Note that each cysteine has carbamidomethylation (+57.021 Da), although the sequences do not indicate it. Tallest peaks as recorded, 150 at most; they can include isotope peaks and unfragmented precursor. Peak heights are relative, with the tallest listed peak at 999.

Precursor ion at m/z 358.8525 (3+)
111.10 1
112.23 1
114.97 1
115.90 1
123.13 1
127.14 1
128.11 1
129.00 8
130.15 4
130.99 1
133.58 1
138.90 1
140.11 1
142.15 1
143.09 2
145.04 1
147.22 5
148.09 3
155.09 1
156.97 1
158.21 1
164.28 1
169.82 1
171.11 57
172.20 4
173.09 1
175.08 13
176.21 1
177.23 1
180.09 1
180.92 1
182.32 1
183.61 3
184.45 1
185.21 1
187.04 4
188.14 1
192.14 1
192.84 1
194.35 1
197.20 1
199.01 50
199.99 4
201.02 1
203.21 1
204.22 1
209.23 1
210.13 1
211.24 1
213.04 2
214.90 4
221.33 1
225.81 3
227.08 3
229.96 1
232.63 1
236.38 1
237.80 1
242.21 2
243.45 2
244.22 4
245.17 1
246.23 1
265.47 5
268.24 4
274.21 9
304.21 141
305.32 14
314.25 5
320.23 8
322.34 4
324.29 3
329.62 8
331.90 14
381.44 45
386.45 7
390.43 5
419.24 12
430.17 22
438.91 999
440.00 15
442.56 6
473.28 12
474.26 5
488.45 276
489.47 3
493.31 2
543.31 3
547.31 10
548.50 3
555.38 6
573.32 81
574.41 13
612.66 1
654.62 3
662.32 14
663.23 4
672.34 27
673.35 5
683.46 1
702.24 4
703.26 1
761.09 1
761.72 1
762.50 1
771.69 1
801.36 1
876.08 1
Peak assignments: 171.11 = a2, 304.21 = y2, 381.44 = y6^2, 438.91 = y7^2, 488.45 = y8^2
Interpretation: VVDVN(deam)KDER
Chance of being right: 99%
PTMs: deamidation on N5
Formula: C44H75N13O18
Share of listed intensity explained: 76%
Backbone bonds with an ion: 4 of 8
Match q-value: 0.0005
Order not fixed by the main ion series: V4-D7, E8-R9

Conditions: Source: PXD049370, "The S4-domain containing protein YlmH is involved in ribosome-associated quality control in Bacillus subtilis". The sample was prepared from Bacillus subtilis subsp. subtilis str. 168. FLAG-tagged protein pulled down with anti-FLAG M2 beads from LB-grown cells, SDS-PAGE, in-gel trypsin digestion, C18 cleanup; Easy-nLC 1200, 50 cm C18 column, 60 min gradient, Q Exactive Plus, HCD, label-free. Sample conditions: strain: 168; material: cells; medium: LB; extract: anti-FLAG affinity pull-down, in-gel tryptic digest. Enzyme: trypsin. The data come from Q Exactive Plus. Fragment masses are of low resolution, good to about 0.5 m/z.